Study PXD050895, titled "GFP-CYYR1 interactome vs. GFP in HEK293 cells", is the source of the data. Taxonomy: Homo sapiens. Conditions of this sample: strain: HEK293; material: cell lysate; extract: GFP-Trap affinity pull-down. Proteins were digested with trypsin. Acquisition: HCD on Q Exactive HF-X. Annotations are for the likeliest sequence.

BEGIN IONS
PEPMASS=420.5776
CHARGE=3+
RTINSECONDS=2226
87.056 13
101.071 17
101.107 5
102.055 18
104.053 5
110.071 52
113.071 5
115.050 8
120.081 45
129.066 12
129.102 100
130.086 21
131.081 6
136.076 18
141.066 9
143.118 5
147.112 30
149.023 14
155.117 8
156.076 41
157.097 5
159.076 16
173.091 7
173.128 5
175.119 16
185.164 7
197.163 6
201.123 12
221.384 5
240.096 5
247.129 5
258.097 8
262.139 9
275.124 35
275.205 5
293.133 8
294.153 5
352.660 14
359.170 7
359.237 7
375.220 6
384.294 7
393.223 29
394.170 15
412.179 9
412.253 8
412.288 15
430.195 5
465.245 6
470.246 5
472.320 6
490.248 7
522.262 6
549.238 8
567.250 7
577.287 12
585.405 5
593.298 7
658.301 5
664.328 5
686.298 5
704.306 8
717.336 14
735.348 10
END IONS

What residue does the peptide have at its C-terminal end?
Residue: lysine (K).

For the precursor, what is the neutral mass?
(m/z − 1.00728) × 3 = 1258.711 Da.

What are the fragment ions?
y(1)-H2O 129.10
y(1) 147.11
y(1)-NH3 130.09
b(4) 412.29
y(7)-H2O 717.34
y(5) 577.29
y(7) 735.35
y(2) 262.14
y(7)-H2O^2 359.17
y(4) 490.25
a(4) 384.29
y(3) 375.22
a(1) 101.11

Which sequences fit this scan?
#1 KIVAIGTSDLDK | 0.99

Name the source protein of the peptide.
Glutamate--cysteine ligase regulatory subunit (GCLM, P48507), residues 158 to 169.

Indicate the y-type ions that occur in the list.
y1, y2, y3, y4, y5 and y7.

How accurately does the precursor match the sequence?
That is an error of -1.8 ppm, since the calculated m/z is 420.5784.

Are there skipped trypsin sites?
Cleavage did not occur after K1; the total is 1.